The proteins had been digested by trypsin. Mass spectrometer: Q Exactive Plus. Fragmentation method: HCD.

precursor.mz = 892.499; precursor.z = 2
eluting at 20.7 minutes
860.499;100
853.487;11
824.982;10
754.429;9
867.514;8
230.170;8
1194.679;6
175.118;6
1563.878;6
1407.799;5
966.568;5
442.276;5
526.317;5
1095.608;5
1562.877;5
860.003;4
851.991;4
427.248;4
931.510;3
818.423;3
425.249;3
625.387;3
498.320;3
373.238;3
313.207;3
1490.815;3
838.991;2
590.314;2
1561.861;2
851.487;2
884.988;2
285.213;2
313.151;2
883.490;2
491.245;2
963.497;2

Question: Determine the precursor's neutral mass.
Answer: The expression (m/z − 1.00728) × 2 evaluates to 1782.983 Da.

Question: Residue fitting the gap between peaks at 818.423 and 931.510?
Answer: The separation is 113.087, consistent with leucine or isoleucine (L/I) at residue mass 113.084.

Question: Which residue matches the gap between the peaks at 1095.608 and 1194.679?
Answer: The match is valine (V): gap 99.071, residue mass 99.068.

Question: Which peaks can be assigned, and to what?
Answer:
- y1, 175.118
- y4, 442.276
- y8, 853.487
- y8 2+, 427.248
- y9, 966.568
- y10, 1095.608
- y11, 1194.679
- y13, 1407.799
- b2, 491.245
- b3, 590.314
- b5, 818.423
- b6, 931.510
- y4-NH3, 425.249
- b3-CH4SO, 526.317
- b4-CH4SO, 625.387
- b5-CH4SO, 754.429
- b6-CH4SO, 867.514
- prec-CH4SO 2+, 860.499
- prec-H2O 2+, 883.490
- int. PTN, 313.151
- intact tag, 230.170

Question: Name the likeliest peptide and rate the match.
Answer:
  [TMT6plex]-M[Oxidation]NVVEIPTNVPVAR 99%

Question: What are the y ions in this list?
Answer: y1, y4, y8, y9, y10, y11 and y13.